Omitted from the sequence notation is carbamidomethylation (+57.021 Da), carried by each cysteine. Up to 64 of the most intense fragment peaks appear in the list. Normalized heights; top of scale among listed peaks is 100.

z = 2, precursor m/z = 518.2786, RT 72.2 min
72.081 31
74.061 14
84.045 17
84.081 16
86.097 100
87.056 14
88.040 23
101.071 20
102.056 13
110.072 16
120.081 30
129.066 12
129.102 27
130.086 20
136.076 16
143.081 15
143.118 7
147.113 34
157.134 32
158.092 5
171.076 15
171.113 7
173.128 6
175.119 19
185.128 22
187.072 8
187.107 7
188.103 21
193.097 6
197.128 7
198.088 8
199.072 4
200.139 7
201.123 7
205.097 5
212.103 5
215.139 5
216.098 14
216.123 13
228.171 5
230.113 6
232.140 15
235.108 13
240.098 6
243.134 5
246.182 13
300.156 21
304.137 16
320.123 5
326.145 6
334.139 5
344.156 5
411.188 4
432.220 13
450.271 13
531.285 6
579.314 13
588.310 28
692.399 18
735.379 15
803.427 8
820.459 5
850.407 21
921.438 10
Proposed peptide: NTQLEGFVK
How sure: 99%
Close rivals: -
PTMs: none | Precursor mass error: +2.9 ppm | Explained intensity: 54% | Protein: PAN domain protein (noah-2, Q9XUE5) | Precursor neutral mass: 1034.543 Da | Residues the ladder does not order: N1-T2, G6-F7
Peak identities:
ion	m/z
y1 +K	147.113
y2 +V	246.182
y4 +GF	450.271
y5 +E	579.314
y6 +L	692.399
y7 +Q	820.459
b2 +NT	216.098
b3 +Q	344.156
y1-H2O	129.102
y1-NH3	130.086
y2-H2O	228.171
y7-NH3	803.427
b2-H2O	198.088
b2-NH3	199.072
b3-H2O	326.145
a1	87.056
a2	188.103
internal-LEG	300.156
internal-EGF	334.139
V immonium	72.081
T immonium	74.061
E-H2O immonium	84.045
K-NH3 immonium	84.081
L/I immonium	86.097
Q immonium	101.071
E immonium	102.056
F immonium	120.081

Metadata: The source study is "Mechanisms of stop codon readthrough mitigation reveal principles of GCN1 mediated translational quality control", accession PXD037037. The study covers Caenorhabditis elegans and Homo sapiens. The peptides come from proteins digested with trypsin. Data were collected with HCD fragmentation on Q Exactive HF.